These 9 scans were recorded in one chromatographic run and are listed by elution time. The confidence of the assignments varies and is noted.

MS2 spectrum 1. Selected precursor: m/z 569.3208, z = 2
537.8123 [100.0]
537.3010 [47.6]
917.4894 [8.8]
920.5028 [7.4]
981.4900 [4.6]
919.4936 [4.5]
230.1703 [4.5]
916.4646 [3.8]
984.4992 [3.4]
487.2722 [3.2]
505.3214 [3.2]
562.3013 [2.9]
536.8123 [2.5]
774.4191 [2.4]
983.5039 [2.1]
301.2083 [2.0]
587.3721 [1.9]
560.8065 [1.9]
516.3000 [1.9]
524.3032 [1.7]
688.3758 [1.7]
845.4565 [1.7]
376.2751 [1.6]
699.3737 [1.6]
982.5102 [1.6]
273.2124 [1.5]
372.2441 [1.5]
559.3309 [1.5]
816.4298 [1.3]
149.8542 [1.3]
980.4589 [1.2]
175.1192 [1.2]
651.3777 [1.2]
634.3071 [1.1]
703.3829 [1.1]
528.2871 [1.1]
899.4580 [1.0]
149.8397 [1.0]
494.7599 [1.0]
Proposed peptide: unidentified

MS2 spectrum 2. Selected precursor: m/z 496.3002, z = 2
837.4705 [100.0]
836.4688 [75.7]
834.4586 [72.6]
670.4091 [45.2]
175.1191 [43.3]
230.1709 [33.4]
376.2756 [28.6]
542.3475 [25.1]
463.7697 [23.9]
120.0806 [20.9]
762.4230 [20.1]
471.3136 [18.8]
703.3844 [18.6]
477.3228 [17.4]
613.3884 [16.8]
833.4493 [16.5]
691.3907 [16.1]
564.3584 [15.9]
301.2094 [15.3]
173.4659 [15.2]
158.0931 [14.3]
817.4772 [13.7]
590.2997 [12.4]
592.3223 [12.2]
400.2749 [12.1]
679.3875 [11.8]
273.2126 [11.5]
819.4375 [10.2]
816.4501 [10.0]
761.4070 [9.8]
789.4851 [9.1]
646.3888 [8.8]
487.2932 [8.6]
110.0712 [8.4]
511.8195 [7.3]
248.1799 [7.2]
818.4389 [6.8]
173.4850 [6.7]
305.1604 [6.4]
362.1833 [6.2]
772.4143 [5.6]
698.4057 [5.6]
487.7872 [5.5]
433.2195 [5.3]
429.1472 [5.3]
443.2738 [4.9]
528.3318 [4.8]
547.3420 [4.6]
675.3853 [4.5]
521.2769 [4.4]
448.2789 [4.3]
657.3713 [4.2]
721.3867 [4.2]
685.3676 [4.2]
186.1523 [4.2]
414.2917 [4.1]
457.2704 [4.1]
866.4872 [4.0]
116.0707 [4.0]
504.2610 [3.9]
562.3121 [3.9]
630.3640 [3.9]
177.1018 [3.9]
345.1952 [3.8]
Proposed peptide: [TMT6plex]-AVAAAGFR - 95%
Bond coverage: 7 of 7; Organism: Chlamydomonas reinhardtii
Peak labels: 175.12: y1 +R, 521.28: y5, 592.32: y6 +A, 691.39: y7 +V, 301.21: b1 +[TMT6plex]-A, 400.27: b2 +V, 471.31: b3 +A, 542.35: b4 +A, 613.39: b5 +A, 670.41: b6 +G, 817.48: b7 +F, 158.09: y1-NH3, 305.16: y2-NH3, 362.18: y3-NH3, 433.22: y4-NH3, 504.26: y5-NH3, 273.21: a1, 789.49: a7, 487.29: parent-H2O²⁺, 487.79: parent-NH3²⁺, 120.08: F immonium, 230.17: tag ion

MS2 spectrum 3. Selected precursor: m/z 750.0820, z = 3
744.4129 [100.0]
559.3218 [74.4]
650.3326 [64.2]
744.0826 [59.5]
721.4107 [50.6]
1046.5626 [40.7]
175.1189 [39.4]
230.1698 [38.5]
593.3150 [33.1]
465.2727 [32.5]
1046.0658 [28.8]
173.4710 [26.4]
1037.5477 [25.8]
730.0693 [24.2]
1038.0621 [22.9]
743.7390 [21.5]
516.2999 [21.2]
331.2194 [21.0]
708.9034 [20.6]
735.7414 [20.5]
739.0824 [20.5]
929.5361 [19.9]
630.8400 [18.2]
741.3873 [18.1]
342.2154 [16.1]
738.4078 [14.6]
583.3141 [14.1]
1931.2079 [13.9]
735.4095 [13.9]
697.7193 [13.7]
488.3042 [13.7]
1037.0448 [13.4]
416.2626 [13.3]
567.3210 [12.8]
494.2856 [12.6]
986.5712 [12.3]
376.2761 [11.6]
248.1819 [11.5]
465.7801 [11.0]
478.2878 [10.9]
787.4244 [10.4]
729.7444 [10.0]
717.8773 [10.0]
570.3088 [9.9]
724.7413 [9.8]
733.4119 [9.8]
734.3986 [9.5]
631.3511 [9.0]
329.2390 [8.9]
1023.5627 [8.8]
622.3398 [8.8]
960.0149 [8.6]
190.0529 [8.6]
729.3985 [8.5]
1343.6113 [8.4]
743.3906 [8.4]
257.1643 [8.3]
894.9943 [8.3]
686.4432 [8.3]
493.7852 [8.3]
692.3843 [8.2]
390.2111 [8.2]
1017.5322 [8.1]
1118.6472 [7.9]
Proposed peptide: unknown

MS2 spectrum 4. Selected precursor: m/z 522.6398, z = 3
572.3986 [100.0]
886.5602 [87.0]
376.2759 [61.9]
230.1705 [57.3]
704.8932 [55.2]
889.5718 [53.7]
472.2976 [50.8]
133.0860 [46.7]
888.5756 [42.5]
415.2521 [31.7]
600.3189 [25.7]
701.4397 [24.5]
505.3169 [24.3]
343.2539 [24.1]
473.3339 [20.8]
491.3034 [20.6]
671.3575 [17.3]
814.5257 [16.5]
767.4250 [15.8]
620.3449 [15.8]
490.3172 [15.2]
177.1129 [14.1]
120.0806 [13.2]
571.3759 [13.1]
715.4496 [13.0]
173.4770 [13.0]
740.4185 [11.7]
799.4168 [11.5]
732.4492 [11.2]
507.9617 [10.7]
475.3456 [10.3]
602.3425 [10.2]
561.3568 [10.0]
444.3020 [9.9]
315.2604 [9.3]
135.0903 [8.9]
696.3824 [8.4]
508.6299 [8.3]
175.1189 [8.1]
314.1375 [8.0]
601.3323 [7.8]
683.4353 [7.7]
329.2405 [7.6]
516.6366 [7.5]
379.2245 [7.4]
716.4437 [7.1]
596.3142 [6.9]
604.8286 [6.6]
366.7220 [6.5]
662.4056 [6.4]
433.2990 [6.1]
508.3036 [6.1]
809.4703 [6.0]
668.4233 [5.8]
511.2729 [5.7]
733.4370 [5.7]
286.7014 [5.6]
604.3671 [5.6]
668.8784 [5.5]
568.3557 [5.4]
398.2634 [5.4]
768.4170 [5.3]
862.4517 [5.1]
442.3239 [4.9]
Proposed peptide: [TMT6plex]-LREEFTANK[TMT6plex] - 85%
Bond coverage: 6 of 8; Organism: Chlamydomonas reinhardtii
Peak labels: 376.28: y1 +K[TMT6plex], 490.32: y2 +N, 561.36: y3 +A, 662.41: y4 +T, 809.47: y5 +F, 343.25: b1 +[TMT6plex]-L, 379.22: b4²⁺ +REE, 740.42: b4-NH3, 315.26: a1, 516.64: parent-H2O³⁺, 120.08: F immonium, 230.17: tag ion

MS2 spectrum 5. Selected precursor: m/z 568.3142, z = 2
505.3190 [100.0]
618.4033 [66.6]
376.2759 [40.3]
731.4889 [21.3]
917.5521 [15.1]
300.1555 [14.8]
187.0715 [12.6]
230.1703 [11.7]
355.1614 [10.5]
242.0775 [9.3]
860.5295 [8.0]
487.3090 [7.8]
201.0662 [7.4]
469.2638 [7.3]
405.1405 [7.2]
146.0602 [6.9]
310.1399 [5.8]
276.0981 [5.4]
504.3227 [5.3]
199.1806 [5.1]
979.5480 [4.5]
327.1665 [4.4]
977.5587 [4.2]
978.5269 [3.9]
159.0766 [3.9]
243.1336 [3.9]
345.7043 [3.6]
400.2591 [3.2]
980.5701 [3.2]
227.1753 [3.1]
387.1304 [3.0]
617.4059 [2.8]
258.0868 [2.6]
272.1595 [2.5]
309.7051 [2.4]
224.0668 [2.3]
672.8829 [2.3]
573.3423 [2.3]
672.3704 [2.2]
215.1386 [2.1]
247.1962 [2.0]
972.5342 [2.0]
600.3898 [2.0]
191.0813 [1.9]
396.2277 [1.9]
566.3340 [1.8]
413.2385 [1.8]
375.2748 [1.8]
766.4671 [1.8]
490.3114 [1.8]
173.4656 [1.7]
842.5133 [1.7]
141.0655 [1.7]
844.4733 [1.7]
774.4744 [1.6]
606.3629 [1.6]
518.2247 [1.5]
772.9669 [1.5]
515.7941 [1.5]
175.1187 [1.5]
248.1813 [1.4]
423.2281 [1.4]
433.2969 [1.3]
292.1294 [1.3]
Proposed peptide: [Acetyl]-SQM[Oxidation]LLEK[TMT6plex] - 30%
Peak labels: 376.28: y1 +K[TMT6plex], 505.32: y2 +E, 618.40: y3 +L, 731.49: y4 +L, 405.14: b3 +[Acetyl]-SQM[Oxidation], 518.22: b4 +L, 487.31: y2-H2O, 600.39: y3-H2O, 387.13: b3-H2O, 199.18: internal LL-CO, 215.14: internal LE-CO, 227.18: internal LL, 243.13: internal LE, 230.17: tag ion

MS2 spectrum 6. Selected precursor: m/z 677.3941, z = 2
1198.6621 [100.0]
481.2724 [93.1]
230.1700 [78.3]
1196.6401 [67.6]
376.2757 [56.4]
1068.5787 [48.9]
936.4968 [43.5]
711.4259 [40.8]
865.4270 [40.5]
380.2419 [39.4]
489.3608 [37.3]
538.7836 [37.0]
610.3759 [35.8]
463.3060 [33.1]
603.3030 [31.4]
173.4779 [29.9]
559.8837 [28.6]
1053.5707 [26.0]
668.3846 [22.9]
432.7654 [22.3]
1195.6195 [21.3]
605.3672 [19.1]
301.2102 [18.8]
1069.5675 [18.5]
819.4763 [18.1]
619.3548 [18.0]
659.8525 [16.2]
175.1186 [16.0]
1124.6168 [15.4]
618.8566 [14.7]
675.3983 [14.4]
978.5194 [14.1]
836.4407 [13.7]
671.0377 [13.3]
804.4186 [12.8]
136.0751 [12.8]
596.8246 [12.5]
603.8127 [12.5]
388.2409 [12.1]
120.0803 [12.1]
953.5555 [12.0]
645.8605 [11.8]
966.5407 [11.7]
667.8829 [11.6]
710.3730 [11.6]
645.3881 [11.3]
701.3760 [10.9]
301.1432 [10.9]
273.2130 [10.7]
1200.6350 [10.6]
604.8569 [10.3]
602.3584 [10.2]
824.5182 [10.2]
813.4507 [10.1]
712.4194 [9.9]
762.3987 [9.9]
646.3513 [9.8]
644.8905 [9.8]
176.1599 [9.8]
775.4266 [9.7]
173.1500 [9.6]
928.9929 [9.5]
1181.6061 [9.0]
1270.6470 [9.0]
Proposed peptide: [TMT6plex]-ASFVTSIIMR - 60%
Peak labels: 175.12: y1 +R, 619.35: y5, 819.48: y7 +VT, 966.54: y8 +F, 1053.57: y9 +S, 301.21: b1 +[TMT6plex]-A, 388.24: b2 +S, 273.21: a1, 668.38: parent-H2O²⁺, 120.08: F immonium, 230.17: tag ion

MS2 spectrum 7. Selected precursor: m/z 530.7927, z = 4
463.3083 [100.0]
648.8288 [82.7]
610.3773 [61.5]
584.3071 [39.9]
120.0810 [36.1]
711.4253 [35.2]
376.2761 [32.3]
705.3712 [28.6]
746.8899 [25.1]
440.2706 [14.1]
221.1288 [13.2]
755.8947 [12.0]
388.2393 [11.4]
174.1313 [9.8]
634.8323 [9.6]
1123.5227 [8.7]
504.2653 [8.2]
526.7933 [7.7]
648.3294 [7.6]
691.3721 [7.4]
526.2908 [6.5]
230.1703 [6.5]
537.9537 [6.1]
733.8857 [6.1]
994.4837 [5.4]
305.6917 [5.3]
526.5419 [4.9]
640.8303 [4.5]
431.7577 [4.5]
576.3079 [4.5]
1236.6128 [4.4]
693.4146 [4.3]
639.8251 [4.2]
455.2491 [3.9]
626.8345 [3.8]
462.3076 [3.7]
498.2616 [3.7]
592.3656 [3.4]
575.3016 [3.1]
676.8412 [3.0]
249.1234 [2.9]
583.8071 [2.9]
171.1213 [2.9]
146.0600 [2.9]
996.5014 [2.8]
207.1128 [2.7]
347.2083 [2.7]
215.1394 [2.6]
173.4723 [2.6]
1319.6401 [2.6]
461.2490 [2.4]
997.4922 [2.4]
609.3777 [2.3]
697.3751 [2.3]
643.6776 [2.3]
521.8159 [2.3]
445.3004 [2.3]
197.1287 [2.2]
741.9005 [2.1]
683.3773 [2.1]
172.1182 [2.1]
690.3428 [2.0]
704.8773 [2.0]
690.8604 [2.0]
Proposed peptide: no peptide assigned

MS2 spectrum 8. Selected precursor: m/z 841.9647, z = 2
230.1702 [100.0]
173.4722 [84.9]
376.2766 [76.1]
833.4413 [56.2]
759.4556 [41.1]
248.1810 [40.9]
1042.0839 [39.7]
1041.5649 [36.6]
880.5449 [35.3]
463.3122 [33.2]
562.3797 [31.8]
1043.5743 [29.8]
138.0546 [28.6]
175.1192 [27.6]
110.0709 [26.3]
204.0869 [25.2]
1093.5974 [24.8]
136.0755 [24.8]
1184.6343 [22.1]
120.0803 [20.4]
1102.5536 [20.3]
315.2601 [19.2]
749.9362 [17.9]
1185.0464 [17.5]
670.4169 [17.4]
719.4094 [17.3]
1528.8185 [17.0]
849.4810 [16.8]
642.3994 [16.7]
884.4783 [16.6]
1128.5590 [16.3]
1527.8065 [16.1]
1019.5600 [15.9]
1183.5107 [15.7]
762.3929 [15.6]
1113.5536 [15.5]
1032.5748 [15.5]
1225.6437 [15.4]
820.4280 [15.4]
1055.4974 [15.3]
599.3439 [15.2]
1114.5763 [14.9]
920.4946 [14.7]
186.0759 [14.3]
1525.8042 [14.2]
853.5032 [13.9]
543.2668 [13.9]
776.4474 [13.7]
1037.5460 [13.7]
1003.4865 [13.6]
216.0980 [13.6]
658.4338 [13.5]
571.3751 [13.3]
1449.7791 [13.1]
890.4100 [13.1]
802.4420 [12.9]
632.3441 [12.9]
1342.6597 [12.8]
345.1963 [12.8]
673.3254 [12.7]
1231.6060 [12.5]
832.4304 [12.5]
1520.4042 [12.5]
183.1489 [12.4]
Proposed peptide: [TMT6plex]-DIIAC[Carbamidomethyl]GFDVSK[TMT6plex] - 90%
Bond coverage: 8 of 10; Organism: Chlamydomonas reinhardtii
Peak labels: 376.28: y1 +K[TMT6plex], 463.31: y2 +S, 562.38: y3 +V, 1225.64: y9, 345.20: b1 +[TMT6plex]-D, 571.38: b3 +II, 642.40: b4 +A, 802.44: b5 +C[Carbamidomethyl], 833.44: parent-NH3²⁺, 120.08: F immonium, 230.17: tag ion

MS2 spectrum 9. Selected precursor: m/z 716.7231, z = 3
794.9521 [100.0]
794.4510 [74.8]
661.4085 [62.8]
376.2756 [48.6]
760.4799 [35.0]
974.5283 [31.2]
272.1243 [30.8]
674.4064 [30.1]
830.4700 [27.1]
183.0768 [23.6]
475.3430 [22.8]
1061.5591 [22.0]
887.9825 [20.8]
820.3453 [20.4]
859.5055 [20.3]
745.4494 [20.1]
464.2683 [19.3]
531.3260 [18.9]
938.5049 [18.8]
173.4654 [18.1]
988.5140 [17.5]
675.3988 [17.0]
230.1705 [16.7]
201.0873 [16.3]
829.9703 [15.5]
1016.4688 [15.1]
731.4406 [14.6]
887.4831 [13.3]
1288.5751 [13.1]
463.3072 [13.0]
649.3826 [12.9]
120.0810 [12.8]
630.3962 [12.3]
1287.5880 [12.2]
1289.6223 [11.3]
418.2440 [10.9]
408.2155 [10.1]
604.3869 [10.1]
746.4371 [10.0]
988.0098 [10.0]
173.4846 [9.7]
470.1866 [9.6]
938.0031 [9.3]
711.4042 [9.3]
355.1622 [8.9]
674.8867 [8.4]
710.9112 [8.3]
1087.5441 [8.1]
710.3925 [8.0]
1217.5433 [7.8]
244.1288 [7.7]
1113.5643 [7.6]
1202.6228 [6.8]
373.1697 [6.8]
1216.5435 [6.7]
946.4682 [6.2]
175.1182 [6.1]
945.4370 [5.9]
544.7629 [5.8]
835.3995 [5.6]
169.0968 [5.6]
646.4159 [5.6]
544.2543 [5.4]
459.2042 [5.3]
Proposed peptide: [TMT6plex]-SFPIANSDIDQTVIAATR - 99%
Bond coverage: 12 of 17; Organism: Chlamydomonas reinhardtii
Peak labels: 175.12: y1 +R, 418.24: y4 +AAT, 531.33: y5 +I, 630.40: y6 +V, 731.44: y7 +T, 859.51: y8 +Q, 974.53: y9 +D, 1202.62: y11 +DI, 464.27: b2 +[TMT6plex]-SF, 674.41: b4 +PI, 745.45: b5 +A, 1061.56: b8 +NSD, 646.42: a4, 244.13: internal AAT, 120.08: F immonium, 230.17: tag ion

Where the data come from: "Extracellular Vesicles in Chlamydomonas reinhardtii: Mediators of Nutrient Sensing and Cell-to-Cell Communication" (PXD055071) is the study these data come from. Species: Chlamydomonas reinhardtii. The protease used was trypsin. Peptides were fragmented with HCD and the spectra were recorded on Orbitrap Fusion.